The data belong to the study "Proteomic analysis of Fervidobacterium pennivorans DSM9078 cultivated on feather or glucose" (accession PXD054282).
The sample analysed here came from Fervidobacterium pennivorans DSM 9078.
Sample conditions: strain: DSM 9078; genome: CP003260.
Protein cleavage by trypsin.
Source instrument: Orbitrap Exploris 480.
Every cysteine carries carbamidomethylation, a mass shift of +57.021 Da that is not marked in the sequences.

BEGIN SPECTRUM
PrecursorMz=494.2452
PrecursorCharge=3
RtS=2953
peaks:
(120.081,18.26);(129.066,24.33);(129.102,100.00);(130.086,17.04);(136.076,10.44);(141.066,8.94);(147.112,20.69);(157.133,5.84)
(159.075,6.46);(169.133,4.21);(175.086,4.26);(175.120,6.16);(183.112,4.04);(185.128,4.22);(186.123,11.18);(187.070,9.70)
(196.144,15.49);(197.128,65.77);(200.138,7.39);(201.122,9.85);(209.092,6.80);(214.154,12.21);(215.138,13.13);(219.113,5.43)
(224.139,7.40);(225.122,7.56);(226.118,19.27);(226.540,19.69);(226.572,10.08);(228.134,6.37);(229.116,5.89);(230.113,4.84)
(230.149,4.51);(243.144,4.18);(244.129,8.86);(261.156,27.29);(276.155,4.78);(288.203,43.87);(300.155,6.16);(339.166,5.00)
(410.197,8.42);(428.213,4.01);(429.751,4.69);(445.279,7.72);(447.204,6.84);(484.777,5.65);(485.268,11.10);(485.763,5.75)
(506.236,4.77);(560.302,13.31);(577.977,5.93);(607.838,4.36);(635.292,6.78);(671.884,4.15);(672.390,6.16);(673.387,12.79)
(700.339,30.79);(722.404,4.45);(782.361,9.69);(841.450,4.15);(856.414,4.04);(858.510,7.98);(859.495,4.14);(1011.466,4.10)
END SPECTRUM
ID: EINLTQFCDGRK (high)
Mods: only the fixed ones; Molecular formula: C62H101N19O21S; Calculated monoisotopic mass: 1479.7140 Da; Precursor mass error: -0.2 ppm; Share of listed intensity explained: 28%; Bond coverage: 4 of 11; From protein: Alpha-mannosidase (Ferpe_1013, H9UC79); Protein positions: 97-108; Taxon: Fervidobacterium pennivorans; Residues the ladder does not order: E1-L4, T5-Q6, C8-R11
Peak annotations: 147.112 y1; 635.292 y5; 782.361 y6; 1011.466 y8; 506.236 y8^2; 129.102 y1-H2O; 130.086 y1-NH3; 447.204 y7-NH3^2; 225.122 b2-H2O; 339.166 b3-H2O; 215.138 a2; 120.081 immonium F